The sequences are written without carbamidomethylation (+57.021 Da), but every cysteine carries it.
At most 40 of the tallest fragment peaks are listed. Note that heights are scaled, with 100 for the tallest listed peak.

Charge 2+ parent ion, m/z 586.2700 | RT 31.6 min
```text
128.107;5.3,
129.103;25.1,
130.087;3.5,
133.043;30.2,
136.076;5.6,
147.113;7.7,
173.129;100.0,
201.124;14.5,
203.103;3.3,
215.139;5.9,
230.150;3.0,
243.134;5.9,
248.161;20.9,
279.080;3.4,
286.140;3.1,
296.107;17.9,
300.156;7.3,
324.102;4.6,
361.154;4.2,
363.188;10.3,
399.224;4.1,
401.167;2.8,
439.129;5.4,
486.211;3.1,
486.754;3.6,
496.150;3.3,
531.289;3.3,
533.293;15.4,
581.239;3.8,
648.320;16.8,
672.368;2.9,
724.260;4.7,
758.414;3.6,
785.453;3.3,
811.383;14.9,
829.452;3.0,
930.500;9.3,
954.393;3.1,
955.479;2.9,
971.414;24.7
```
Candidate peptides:
- SICYDGLDTK (prob. 0.99)
Elemental formula: C49H78N12O19S | Mass error: +2.4 ppm | Cleavages seen: 7 of 9 | Precursor neutral mass: 1170.525 Da | Stretches of unproven order: S1-I2, G6-L7
Marked peaks:
y1-H2O 129.10
y1-NH3 130.09
imm(C(cam)) 133.04
imm(Y) 136.08
y1 147.11
a2 173.13
b2 201.12
y2-H2O 230.15
y2 248.16
DGL internal 286.14
CY-CO internal 296.11
CY internal 324.10
b3 361.15
y3 363.19
DGLD internal 401.17
CYD internal 439.13
y8++ 486.21
CYDG internal 496.15
y5 533.29
y6 648.32
y7 811.38
y8-NH3 954.39
y8 971.41

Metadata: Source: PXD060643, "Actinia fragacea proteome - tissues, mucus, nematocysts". Origin (species): Actinia fragacea. Sample details: extract: SDT buffer protein extract, trypsin digest. Digested with trypsin. The fragmentation method was HCD, and the measurements were made on Q Exactive HF.